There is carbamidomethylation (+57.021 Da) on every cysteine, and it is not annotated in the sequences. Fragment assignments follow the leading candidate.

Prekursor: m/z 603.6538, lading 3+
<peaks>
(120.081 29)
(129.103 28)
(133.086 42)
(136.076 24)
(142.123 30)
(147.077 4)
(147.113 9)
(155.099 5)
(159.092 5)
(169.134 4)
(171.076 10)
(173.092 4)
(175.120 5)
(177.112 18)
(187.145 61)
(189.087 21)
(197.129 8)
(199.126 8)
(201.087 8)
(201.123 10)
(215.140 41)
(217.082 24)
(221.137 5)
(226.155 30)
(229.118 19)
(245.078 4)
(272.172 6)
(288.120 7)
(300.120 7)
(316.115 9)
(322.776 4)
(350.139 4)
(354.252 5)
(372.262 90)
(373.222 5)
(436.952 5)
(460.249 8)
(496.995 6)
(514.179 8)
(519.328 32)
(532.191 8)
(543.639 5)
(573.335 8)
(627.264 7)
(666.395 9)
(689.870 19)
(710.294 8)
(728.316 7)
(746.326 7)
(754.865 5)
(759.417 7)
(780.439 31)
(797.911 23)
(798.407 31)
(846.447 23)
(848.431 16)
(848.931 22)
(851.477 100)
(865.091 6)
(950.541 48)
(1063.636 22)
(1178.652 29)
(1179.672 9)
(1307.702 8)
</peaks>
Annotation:
m/z 851.48: y7
m/z 372.26: y3
m/z 187.15: a2
m/z 950.54: y8
m/z 215.14: b2
m/z 519.33: y4
m/z 780.44: y6
m/z 798.41: y14++ 13C
m/z 226.16: PK internal
m/z 1178.65: y10
m/z 120.08: imm(F)
m/z 129.10: y1-H2O
m/z 217.08: SE internal
m/z 797.91: y14++
m/z 1063.64: y9
m/z 848.93: y15++ 13C
m/z 189.09: TS internal
m/z 229.12: DL internal
m/z 689.87: y12++
m/z 848.43: y15++
m/z 201.12: DL-CO internal
m/z 171.08: TS-H2O internal
m/z 666.40: y5
m/z 147.11: y1
m/z 316.12: AED internal
m/z 1307.70: y11
m/z 197.13: b2-H2O
m/z 201.09: EA internal
m/z 288.12: SEA internal
m/z 728.32: b7-H2O
m/z 746.33: b7
m/z 373.22: FPK internal
m/z 354.25: y3-H2O
m/z 245.08: ED internal
m/z 173.09: EA-CO internal
Possible identities:
* ITSEAEDLVANFFPKK [99%]
Mods: none | Elemental formula: C83H129N19O26 | Theoretical neutral mass: 1807.9356 Da | Matched intensity: 74% | Source protein: Proteasome activator complex subunit 3 (PSME3, P61289) | Protein positions: 22-37 | Measured neutral mass: 1807.940 Da | Order not shown by the fragments: S3-E4, P14-K15

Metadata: The analysed material came from Homo sapiens. Enzyme used for proteolysis: trypsin. Precursor fragmentation: HCD.